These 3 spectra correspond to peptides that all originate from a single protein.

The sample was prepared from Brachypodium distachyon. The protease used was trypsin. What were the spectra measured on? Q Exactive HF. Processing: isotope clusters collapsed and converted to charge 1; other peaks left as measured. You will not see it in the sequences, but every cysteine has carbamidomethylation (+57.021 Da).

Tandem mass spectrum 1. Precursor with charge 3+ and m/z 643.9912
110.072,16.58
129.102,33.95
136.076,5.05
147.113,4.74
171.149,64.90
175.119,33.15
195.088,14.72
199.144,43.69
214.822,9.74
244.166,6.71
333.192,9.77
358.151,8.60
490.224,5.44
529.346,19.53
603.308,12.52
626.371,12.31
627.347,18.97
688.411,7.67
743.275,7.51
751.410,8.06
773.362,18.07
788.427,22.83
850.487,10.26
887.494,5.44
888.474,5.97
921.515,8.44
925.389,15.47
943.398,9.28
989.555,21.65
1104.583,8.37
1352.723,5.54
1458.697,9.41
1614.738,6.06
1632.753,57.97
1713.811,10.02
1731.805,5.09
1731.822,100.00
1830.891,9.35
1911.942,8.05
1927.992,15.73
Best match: VVVSSCGHDGPFGATGVKR, 0.99
Interpreted peaks:
110.072 immonium H
171.149 a2
175.119 y1
195.088 internal-GH
199.144 b2
688.411 y7
773.362 y15²⁺
989.555 y10
1104.583 y11
1458.697 y14
1614.738 y16-H2O
1632.753 y16
1713.811 y17-H2O
1731.822 y17
1830.891 y18

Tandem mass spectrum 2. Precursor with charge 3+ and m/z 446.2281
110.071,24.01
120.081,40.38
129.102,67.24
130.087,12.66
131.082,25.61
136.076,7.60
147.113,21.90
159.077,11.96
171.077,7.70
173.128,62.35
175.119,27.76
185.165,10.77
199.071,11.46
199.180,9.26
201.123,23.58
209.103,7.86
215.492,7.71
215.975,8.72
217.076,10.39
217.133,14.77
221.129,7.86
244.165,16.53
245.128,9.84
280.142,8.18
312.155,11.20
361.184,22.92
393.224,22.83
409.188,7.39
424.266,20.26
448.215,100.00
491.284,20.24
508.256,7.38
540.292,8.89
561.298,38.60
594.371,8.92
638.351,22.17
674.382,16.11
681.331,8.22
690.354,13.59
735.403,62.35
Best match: HAALFTSTVM[Oxidation]SR, 0.99
Interpreted peaks:
110.071 immonium H
120.081 immonium F
175.119 y1
209.103 b2
245.128 y2-NH3
280.142 b3
393.224 b4
409.188 y3
508.256 y4
540.292 b5

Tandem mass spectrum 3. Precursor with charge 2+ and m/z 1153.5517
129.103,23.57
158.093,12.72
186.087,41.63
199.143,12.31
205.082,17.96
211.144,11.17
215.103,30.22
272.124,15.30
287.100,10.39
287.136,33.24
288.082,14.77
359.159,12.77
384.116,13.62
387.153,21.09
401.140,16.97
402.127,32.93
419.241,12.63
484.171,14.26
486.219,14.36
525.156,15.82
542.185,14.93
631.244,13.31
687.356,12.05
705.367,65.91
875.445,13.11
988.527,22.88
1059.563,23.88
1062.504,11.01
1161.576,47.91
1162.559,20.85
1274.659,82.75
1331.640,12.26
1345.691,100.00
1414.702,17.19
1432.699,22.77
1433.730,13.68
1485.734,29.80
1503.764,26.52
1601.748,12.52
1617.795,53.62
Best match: NATPALHPEMVLASANNGDVVDA, 0.90
Interpreted peaks:
158.093 a2
186.087 b2
199.143 internal-VV
205.082 y2
215.103 internal-DV
272.124 internal-GDV
287.100 internal-NGD
287.136 b3
401.140 internal-NNGD
419.241 internal-PALH
687.356 b7-H2O
705.367 b7
1062.504 b10
1161.576 b11
1274.659 b12
1345.691 b13
1414.702 b14-H2O
1503.764 b15
1601.748 y16
1617.795 b16

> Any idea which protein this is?
Thiamine thiazole synthase, chloroplastic (LOC100841709, I1GTU4).

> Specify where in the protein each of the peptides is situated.
HAALFTSTVMSR (161-172), VVVSSCGHDGPFGATGVKR (226-244), NATPALHPEMVLASANNGDVVDA (330-352).

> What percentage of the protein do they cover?
The peptides cover 54 of the 352 residues, i.e. 15%.